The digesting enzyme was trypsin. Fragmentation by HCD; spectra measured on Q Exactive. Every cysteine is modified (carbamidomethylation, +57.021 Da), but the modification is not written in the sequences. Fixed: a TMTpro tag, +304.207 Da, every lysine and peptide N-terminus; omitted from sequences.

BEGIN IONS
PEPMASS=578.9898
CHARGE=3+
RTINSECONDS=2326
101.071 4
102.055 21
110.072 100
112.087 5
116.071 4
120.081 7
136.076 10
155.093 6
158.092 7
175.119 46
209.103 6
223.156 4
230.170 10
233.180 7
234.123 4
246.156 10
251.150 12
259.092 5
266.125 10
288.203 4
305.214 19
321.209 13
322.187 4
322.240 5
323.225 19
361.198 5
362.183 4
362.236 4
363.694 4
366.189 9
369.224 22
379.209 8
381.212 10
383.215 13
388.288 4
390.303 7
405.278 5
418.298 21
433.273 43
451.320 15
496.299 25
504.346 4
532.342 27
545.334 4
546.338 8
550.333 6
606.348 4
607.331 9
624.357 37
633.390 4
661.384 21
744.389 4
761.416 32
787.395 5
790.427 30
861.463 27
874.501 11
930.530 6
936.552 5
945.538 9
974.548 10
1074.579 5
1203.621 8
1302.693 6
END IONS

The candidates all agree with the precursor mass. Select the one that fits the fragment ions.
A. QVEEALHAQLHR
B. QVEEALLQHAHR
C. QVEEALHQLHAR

(C)
Matching b and y ions: 15 for A, 15 for B and 18 for C.

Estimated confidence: very strong, 99%
Ions assigned: 110.072: immonium H, 175.119: y_1, 433.273: b_1, 624.357: y_5, 761.416: y_6, 790.427: b_4, 532.342: b_2, 861.463: b_5, 496.299: y_4, 102.055: immonium E, 661.384: b_3, 305.214: cleaved tag, 383.215: y_3, 251.150: int(LH), 874.501: y_7, 974.548: b_6, 266.125: int(HQ), 246.156: y_2, 381.212: y_6^2, 607.331: y_5-17, 366.189: y_3-17, 945.538: y_8, 379.209: int(LHQ), 1203.621: y_10, 158.092: y_1-17, 209.103: int(HA), 1302.693: y_11, 1074.579: y_9, 405.278: a_1, 112.087: immonium R-17, 259.092: int(EE), 744.389: y_6-17, 101.071: immonium Q, 633.390: a_3, 504.346: a_2, 223.156: int(LH-28), 322.187: int(ALH)